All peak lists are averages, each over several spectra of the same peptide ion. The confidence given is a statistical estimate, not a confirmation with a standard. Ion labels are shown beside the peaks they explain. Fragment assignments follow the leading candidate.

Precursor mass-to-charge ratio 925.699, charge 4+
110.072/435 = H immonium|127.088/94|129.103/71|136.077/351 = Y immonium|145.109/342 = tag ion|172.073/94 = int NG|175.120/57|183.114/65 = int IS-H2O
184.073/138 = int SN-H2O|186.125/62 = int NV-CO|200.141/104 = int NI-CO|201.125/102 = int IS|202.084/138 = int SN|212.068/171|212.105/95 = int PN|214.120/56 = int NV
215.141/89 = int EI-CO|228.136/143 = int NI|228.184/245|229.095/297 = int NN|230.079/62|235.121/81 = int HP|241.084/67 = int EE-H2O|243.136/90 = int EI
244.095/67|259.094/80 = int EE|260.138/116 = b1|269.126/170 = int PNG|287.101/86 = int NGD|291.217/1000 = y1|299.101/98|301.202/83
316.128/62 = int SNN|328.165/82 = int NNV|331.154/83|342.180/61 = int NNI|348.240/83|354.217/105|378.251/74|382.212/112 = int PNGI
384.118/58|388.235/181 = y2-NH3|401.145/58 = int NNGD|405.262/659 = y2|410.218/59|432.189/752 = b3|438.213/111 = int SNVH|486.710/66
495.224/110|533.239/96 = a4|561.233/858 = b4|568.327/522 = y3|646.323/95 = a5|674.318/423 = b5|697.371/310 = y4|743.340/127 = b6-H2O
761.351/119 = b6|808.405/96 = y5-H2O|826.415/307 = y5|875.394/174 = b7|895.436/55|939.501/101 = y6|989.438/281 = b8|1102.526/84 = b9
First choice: (itraq4)-DGDEISNNINNVSNVHPNGILNNGDIEEYNK(itraq4)
Confidence: 90%
Formula: C149[13C]6H243N45[15N]2O58
Calculated mass: 3698.7652 Da
Intensity explained: 86%
Order not fixed by the main ion series: G2-D3, N10-D25

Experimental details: Sample origin: Plasmodium falciparum. Method used for fragmentation: HCD.